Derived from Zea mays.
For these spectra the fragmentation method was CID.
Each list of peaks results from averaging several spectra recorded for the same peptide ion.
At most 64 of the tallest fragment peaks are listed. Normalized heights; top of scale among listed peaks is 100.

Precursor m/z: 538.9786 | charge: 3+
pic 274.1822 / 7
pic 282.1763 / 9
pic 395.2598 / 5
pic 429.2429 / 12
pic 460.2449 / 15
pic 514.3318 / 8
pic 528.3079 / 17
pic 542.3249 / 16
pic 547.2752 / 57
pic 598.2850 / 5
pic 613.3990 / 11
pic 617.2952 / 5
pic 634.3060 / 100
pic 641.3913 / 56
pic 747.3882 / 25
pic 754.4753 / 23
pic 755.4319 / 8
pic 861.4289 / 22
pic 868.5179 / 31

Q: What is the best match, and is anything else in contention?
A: IPALFVINISSGEVR (prob. 99%)

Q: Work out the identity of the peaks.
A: y6 at 634.3060 | y5 at 547.2752 | b6 at 641.3913 | b8 at 868.5179 | y7 at 747.3882 | b7 at 754.4753 | y8 at 861.4289 | int(PALFV) at 528.3079 | b5 at 542.3249 | y4 at 460.2449 | int(PALF) at 429.2429 | a6 at 613.3990 | b3 at 282.1763 | a5 at 514.3318 | y2 at 274.1822 | b4 at 395.2598